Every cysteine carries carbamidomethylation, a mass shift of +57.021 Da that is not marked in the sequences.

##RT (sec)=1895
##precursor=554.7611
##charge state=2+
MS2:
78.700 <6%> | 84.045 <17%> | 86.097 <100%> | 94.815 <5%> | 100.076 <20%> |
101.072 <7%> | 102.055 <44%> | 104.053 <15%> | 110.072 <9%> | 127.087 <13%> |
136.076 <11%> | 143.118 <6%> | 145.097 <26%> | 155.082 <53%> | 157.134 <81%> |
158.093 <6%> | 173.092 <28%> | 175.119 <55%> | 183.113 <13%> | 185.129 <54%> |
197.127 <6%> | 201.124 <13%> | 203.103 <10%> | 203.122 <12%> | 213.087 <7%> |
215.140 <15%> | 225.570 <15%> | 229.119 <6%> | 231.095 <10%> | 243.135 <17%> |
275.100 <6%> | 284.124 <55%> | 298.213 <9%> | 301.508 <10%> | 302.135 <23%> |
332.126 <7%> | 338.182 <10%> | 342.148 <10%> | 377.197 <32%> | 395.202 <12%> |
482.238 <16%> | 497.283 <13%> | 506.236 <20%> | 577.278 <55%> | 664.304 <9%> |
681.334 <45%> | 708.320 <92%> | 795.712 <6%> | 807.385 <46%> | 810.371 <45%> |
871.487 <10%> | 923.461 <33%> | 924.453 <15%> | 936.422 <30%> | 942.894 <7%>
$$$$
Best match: ATEVMAEAMR (0.99)
Molecular formula: C44H77N13O16S2 | Monoisotopic mass: 1107.5053 Da | Bond coverage: 7 of 9 | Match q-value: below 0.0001 | Measured neutral mass: 1107.508 Da | Order taken from the database: A1-T2, A8-M9
Identified fragments:
| m/z | ion |
|---|---|
| 84.045 | immonium E-H2O |
| 102.055 | immonium E |
| 104.053 | immonium M |
| 145.097 | a2+ |
| 155.082 | b2-H2O+ |
| 158.093 | y1-NH3+ |
| 173.092 | b2+ |
| 175.119 | y1+ |
| 201.124 | internal EV-CO |
| 203.103 | internal TE-CO |
| 213.087 | internal TE-H2O |
| 229.119 | internal EV |
| 231.095 | internal TE |
| 284.124 | b3-H2O+ |
| 302.135 | b3+ |
| 332.126 | internal MAE |
| 377.197 | y3+ |
| 506.236 | y4+ |
| 577.278 | y5+ |
| 708.320 | y6+ |
| 807.385 | y7+ |
| 936.422 | y8+ |

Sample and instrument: organism=Streptomyces peucetius subsp. caesius. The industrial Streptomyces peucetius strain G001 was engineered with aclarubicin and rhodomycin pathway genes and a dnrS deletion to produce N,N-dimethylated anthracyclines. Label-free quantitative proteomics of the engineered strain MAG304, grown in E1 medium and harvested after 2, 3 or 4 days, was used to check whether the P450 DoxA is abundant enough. The peptides come from proteins digested with trypsin. These are HCD spectra acquired on Q Exactive HF.